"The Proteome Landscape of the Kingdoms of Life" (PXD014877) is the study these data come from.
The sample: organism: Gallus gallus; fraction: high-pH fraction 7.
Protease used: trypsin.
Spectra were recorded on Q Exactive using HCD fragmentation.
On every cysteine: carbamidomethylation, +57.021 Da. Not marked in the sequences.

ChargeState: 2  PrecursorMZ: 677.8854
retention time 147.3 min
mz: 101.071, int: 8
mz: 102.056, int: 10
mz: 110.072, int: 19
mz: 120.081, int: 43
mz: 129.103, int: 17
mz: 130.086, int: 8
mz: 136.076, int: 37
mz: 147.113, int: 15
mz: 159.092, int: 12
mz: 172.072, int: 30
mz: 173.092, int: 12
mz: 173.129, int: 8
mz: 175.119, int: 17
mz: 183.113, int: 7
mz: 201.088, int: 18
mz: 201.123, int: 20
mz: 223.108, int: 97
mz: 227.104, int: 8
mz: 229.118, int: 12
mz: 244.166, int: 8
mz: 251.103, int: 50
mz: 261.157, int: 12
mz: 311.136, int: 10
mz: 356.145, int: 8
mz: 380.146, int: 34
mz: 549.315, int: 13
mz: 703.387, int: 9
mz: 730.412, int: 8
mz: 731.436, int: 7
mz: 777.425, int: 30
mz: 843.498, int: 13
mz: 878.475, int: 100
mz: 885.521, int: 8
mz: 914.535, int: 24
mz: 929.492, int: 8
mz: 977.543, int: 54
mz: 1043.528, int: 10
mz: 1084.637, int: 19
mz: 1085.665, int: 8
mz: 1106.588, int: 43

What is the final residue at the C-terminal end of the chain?
Lysine, K.

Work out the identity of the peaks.
mz,ion
101.071,imm Q
102.056,imm E
129.103,y1-H2O
130.086,y1-NH3
147.113,y1
172.072,b2
261.157,y2
311.136,b4-NH3
730.412,y6
843.498,y7
914.535,y8
977.543,b10-H2O
1084.637,y10

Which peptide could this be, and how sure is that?
GNVGLALQELVNK - confident
Looks chimeric with: SYEVTVENFLR, 2+, precursor 678.84. Ions: y1 175.119, b2 251.103, b3 380.146, y4 549.315, y6 777.425, y7 878.475, y9 1106.588